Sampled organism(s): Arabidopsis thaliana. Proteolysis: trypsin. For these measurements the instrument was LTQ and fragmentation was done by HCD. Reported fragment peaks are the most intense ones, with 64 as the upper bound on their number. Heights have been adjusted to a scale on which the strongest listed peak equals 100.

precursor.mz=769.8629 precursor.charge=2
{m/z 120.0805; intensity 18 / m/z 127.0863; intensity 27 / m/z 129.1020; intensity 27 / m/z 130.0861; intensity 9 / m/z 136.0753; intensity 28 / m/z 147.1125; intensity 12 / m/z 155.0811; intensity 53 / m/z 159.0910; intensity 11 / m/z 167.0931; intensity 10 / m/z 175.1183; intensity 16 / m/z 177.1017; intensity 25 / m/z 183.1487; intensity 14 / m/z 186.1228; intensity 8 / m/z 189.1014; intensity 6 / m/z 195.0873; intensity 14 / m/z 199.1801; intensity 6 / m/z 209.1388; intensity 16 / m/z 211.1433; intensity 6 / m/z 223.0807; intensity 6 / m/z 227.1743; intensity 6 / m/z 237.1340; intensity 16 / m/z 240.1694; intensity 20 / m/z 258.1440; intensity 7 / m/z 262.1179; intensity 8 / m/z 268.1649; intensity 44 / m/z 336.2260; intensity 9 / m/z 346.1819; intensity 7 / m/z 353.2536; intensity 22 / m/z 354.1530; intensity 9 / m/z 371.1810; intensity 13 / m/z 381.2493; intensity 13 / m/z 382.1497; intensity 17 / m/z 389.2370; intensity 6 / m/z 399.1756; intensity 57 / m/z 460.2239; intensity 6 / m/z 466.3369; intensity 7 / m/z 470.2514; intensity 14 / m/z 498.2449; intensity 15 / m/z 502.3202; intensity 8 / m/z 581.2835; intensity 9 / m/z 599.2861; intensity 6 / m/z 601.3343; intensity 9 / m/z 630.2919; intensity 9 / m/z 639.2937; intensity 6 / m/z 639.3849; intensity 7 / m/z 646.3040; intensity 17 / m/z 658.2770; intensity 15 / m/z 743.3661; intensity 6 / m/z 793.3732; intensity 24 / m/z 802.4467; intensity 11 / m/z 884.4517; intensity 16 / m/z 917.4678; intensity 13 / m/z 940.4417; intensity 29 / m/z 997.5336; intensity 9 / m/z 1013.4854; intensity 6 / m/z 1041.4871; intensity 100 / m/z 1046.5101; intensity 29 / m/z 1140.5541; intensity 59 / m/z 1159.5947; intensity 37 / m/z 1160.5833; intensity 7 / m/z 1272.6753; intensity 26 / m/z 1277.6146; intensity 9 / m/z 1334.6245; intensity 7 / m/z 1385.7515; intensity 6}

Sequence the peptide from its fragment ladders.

Converting the precursor at m/z 769.8629 (2+) to neutral mass gives 1537.711 Da.

y-ion series, C-terminus onward, starting at 19.018 (water plus a proton):
y1 175.1183: +156.1005 = R
y3 346.1819: +171.0636 = possibly G + N (order not shown)
y4 460.2239: +114.0420 = N
y5 646.3040: +186.0801 = W
y6 793.3732: +147.0692 = F
y7 940.4417: +147.0685 = F
y8 1041.4871: +101.0454 = T
y9 1140.5541: +99.0670 = V
y10 1277.6146: +137.0605 = H
y11 1334.6245: +57.0099 = G
Delta (MH+ - last y): 204.09 = F with the terminal +57.02

b ladder, starting at 1.007 for a proton, read from the N-terminus:
b2 262.1179: +261.1106 = possibly F + N (order not shown)
b3 399.1756: +137.0577 = H
b4 498.2449: +99.0693 = V
b5 599.2861: +101.0412 = T

Putting the steps together: [+57.0215]-FGHVTFFWN{171.0636}R. This is not a full sequence.

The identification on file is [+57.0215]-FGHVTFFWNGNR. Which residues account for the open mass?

The gap of 171.0636 is GN, calculated 171.064.
The whole peptide comes to 1537.721 Da, against 1537.711 measured.

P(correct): 0.90
Labelled peaks:
- y1, 175.1183
- y3, 346.1819
- y4, 460.2239
- y5, 646.3040
- y6, 793.3732
- y7, 940.4417
- y8, 1041.4871
- y9, 1140.5541
- y10, 1277.6146
- y11, 1334.6245
- b2, 262.1179
- b3, 399.1756
- b4, 498.2449
- b5, 599.2861
- b5-H2O, 581.2835
- a1, 177.1017
- a3, 371.1810
- a4, 470.2514
- int(GH-CO), 167.0931
- int(GH), 195.0873
- int(HV-CO), 209.1388
- int(HV), 237.1340
- Imm-F, 120.0805
- Imm-W, 159.0910